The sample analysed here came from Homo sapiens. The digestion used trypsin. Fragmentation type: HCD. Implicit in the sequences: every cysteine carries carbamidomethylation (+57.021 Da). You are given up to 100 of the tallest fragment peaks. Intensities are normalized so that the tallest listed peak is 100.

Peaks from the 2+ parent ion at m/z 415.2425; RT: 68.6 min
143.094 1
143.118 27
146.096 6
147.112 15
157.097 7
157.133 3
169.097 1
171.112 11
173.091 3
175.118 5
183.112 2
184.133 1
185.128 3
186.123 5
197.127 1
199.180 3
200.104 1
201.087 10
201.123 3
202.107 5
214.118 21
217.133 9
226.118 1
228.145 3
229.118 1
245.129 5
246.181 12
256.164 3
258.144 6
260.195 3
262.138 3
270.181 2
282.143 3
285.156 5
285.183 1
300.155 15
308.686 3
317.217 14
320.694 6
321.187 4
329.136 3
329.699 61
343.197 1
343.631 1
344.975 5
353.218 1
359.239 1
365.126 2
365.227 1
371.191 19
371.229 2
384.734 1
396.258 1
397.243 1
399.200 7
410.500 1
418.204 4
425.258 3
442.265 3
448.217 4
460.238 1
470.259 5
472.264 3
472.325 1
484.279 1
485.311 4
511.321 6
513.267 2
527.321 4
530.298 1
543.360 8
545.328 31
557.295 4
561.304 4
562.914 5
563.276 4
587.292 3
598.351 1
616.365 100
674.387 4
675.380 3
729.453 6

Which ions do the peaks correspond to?
147.112 → y1
246.181 → y2
317.217 → y3
545.328 → y5
616.365 → y6
308.686 → y6^2
729.453 → y7
365.227 → y7^2
214.118 → b2
285.156 → b3
513.267 → b5
527.321 → y5-H2O
598.351 → y6-H2O
186.123 → a2
270.181 → internal VAV
282.143 → internal AEV-H2O
300.155 → internal AEV
371.191 → internal AEVA

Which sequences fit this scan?
* [Carbamyl]-GLAEVAVK [almost certain]

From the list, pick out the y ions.
y1, y2, y3, y5, y6 and y7.

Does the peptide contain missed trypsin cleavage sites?
Zero missed sites.

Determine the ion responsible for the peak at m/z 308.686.
Identity of m/z 308.686: y6^2 - the last 6 residues (AEVAVK), charge 2+.